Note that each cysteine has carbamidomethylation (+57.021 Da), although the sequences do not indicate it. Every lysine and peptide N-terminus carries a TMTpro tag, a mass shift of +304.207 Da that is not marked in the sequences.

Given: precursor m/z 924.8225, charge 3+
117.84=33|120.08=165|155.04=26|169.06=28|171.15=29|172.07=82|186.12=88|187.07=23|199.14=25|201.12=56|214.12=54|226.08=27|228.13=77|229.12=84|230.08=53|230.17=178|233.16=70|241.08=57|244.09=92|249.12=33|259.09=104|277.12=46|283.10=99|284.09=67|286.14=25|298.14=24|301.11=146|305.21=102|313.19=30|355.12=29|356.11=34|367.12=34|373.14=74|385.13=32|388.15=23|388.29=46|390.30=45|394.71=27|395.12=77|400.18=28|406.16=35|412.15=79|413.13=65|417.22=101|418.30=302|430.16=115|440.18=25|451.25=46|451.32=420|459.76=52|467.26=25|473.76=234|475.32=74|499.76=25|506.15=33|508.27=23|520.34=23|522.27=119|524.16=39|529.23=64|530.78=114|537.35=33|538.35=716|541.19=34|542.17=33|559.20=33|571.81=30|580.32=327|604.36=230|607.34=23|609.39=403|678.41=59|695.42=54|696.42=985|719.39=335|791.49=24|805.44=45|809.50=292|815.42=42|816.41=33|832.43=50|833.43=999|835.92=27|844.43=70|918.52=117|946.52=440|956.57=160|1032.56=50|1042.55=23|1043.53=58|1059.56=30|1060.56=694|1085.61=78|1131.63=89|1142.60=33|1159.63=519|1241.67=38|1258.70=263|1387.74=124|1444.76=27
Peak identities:
451.32	y(1) +K
538.35	y(2) +S
609.39	y(3) +A
696.42	y(4) +S
809.50	y(5) +I
956.57	y(6) +F
1085.61	y(7) +Q(deam)
418.30	b(1) +L
475.32	b(2) +G
604.36	b(3) +E
719.39	b(4) +D
833.43	b(5) +N
946.52	b(6) +I
1060.56	b(7) +N
1159.63	b(8) +V
1258.70	b(9) +V
1387.74	b(10) +E
1444.76	b(11) +G
520.34	y(2)-H2O
678.41	y(4)-H2O
791.49	y(5)-H2O
815.42	b(5)-H2O
816.41	b(5)-NH3
1042.55	b(7)-H2O
1043.53	b(7)-NH3
1142.60	b(8)-NH3
1241.67	b(9)-NH3
390.30	a(1)
805.44	a(5)
918.52	a(6)
1032.56	a(7)
1131.63	a(8)
169.06	GE-H2O internal
171.15	VV-CO internal
172.07	GN internal
186.12	NV-CO internal
187.07	GE internal
199.14	VV internal
201.12	IS internal
214.12	NV internal
226.08	NE-H2O internal
228.13	NI internal
229.12	VE internal
230.08	DN internal
241.08	EQ(deam)-H2O internal
244.09	NE internal
249.12	Q(deam)F-CO internal
259.09	EQ(deam) internal
277.12	Q(deam)F internal
283.10	EGN-H2O internal
286.14	VEG internal
301.11	EGN internal
313.19	NVV internal
355.12	NEQ(deam)-H2O internal
373.14	NEQ(deam) internal
388.15	EQ(deam)F-H2O internal
400.18	VEGN internal
406.16	EQ(deam)F internal
430.16	EGNE internal
120.08	immonium F
305.21	cleaved tag
Top candidate: LGEDNINVVEGNEQ(deam)FISASK
Match probability: 0.85
Other contenders: LGEDNINVVEGN(deam)EQFISASK (confidence 0.15)
The doubt is over which residue is modified.
PTMs: deamidation on Q14; Chemical formula: C108[13C]14H196N26[15N]4O42; Theoretical neutral mass: 2771.4474 Da; Intensity explained: 80%; Bonds covered: 18 of 19; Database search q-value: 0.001; Protein match: Serine protease 1 (PRSS1, P00760); Precursor neutral mass: 2771.446 Da; Residues the ladder does not order: N12-E13

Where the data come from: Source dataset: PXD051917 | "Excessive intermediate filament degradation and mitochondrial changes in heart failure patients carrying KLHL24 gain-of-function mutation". Sampled organism(s): Homo sapiens. Cleaved with trypsin. Acquisition details: instrument Orbitrap Exploris 480, fragmentation HCD.